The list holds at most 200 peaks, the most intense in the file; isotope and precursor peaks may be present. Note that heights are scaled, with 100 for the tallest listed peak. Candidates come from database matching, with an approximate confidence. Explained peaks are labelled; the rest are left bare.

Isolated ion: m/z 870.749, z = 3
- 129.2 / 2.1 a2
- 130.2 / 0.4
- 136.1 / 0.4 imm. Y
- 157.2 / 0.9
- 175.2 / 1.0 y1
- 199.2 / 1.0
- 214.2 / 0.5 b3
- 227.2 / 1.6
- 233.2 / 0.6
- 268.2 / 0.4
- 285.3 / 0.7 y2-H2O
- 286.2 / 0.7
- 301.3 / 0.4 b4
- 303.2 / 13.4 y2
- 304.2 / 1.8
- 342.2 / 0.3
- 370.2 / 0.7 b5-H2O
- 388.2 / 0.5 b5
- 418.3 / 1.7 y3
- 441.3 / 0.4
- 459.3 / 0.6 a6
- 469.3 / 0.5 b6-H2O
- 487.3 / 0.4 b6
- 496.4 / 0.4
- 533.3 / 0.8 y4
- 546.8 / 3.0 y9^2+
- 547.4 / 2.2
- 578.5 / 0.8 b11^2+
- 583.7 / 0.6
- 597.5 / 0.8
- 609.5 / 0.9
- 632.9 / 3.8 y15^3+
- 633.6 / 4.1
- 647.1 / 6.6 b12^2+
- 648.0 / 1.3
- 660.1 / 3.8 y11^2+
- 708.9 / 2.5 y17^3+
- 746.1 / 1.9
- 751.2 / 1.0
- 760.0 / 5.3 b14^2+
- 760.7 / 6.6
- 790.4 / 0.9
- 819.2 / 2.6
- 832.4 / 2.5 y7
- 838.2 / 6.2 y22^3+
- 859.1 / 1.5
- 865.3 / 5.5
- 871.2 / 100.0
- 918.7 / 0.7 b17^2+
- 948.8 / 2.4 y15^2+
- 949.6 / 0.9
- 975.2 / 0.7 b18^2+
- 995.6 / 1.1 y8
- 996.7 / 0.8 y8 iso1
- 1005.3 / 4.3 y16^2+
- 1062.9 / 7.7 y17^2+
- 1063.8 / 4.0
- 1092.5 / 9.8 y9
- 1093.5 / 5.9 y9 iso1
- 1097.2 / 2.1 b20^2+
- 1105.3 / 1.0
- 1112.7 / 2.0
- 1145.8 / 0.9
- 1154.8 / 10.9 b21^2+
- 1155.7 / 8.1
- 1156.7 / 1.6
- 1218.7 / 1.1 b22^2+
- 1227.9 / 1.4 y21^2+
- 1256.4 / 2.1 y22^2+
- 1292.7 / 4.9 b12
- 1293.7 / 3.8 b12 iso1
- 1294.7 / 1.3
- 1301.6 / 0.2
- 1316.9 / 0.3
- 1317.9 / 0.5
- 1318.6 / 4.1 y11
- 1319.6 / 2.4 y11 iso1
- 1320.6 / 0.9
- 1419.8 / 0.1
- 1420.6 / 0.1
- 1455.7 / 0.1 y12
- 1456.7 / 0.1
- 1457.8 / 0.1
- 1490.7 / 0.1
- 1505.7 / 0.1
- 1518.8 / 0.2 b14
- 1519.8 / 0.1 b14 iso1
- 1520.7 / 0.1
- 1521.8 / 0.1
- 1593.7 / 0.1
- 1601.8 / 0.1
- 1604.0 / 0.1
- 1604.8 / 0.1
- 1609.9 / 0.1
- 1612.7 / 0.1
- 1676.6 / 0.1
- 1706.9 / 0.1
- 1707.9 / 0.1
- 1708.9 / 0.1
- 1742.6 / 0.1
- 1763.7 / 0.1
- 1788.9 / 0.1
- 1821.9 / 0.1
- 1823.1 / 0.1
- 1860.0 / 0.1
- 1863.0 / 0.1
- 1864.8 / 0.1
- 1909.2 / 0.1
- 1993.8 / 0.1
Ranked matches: {"VGGSSVDLHRFHPEPYGLEDDQR": "99%"}
Modified residues: none | Intensity explained: 44% | Backbone bonds with an ion: 19 of 22 | Neutral mass: 2609.225 Da

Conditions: The sample originates from Mus musculus. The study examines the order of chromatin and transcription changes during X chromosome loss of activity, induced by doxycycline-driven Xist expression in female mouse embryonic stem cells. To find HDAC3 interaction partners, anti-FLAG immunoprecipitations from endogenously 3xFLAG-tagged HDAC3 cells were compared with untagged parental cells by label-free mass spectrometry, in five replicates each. Digestion was done with trypsin. Instrument: Orbitrap Fusion (fragmentation by HCD). Expect fragment mass errors of up to 0.5 m/z.